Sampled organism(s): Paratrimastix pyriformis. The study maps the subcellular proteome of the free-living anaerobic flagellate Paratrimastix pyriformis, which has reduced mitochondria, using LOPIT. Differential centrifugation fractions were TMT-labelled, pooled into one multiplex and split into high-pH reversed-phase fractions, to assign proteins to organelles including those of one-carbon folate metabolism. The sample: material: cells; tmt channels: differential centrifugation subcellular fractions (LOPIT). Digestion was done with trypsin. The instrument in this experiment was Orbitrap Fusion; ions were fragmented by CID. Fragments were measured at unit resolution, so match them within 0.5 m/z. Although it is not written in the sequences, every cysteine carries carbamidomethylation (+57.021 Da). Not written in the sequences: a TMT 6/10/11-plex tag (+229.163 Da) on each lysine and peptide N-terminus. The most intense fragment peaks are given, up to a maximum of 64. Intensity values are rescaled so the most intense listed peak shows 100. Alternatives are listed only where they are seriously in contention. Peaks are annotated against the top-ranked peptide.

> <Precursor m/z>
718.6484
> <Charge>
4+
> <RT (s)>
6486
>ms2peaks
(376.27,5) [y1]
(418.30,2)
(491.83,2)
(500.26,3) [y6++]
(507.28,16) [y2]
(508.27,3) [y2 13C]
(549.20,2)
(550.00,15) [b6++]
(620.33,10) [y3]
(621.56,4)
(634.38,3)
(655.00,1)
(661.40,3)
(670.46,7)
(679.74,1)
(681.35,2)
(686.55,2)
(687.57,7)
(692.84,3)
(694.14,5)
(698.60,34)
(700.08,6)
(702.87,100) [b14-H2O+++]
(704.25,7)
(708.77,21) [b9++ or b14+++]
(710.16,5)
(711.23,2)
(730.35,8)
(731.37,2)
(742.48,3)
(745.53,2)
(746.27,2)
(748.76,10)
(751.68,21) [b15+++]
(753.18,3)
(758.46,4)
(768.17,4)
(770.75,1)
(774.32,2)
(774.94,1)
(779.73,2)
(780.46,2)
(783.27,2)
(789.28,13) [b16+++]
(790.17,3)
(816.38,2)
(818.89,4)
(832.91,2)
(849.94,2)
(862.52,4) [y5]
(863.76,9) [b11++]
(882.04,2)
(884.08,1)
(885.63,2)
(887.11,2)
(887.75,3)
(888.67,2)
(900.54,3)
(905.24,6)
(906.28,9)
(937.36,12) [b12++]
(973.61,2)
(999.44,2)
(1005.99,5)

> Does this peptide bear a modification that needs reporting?
Yes, it is modified: oxidation on M12.

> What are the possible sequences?
GMPILKPYGYFM(+15.99)HNQIMK
Certainty: 99%

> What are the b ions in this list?
b6, b11, b12, b15 and b16.

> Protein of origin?
proline--tRNA ligase (PAPYR_8004, A0ABQ8UBN1), residues 119 to 136.

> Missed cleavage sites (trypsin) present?
Count: 0.

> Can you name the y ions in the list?
y1, y2, y3, y5 and y6.